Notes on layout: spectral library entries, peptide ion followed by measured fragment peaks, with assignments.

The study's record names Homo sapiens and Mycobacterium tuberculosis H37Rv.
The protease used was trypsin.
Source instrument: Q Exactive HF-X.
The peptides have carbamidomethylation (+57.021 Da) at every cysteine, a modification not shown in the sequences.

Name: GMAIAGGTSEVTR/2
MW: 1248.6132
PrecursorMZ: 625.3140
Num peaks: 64
100.112 255
101.071 51
101.780 40
102.055 115 imm(E)
110.071 364
112.087 42 imm(R-17)
113.071 81
120.081 92
129.102 425
130.050 41
130.065 55
130.086 136
133.061 200
136.075 85
141.102 48
143.118 65
147.112 157
152.028 42
156.077 42
157.133 190
159.076 64
161.074 61 a2
166.061 49
169.061 50
173.128 48
175.119 226 y1
175.144 69
185.128 138
185.165 86
186.087 55 int(AGG)
189.069 325 b2
201.123 76
215.085 89
216.097 70 int(GGT)
227.175 47
244.092 45
246.180 47
260.106 599 b3
283.103 56
301.113 51
317.217 43
331.143 102
345.194 44 a4
373.189 42 b4
412.144 81
431.260 127
458.308 55
505.171 42
514.260 41
544.343 201
569.351 42
592.848 81
691.412 210
692.979 43
701.396 84
749.378 157 y7
802.445 59
806.400 726 y8
819.471 97
830.437 70
877.435 999 y9
990.518 117 y10
993.496 143
1121.591 149
Confidence: 0.99

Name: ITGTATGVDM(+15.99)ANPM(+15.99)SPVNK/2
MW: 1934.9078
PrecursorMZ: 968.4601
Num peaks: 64
129.102 135 y1-18
142.123 73
147.113 84 y1
187.145 136 a2
197.129 72 b2-18
212.103 70 int(NP)
215.139 249 b2
216.993 55
242.114 82 int(TGT-18)
244.129 57 y2-17
260.125 53 int(TGT)
261.156 318 y2
285.156 64
311.173 64 int(PVN)
313.151 273
331.161 214 int(TGTA)
332.128 79 int(PM(+15.99)S)
355.198 118 b4-18
373.209 68 b4
396.188 99
399.223 58
414.198 172
416.251 76 a5
426.235 123 b5-18
444.246 95 b5
448.148 59 int(DM(+15.99)AN)
457.277 768 y4
469.241 68
471.221 56
509.273 121
527.284 125 b6-18
528.246 88 int(PM(+15.99)SPV)
544.309 245 y5
552.278 53
570.289 91
584.305 83 b7-18
588.301 55
642.293 88 int(PM(+15.99)SPVN)
683.373 148 b8-18
685.311 54
691.346 56 y6
724.399 385 y7-64
770.386 88 y7-18
771.369 60 y7-17
788.396 999 y7
816.416 54 b9
838.442 111 y8-64
902.437 238 y8
973.474 139 y9
1056.511 82 y10-64
1113.175 65
1120.519 58 y10
1131.516 63
1165.584 78
1171.539 316 y11-64
1235.539 296 y11
1270.614 58 y12-64
1327.635 218 y13-64
1334.614 70 y12
1391.628 227 y13
1428.672 153 y14-64
1492.674 125 y14
1493.671 154 y14 M+1
1563.719 65 y15
Confidence: 0.99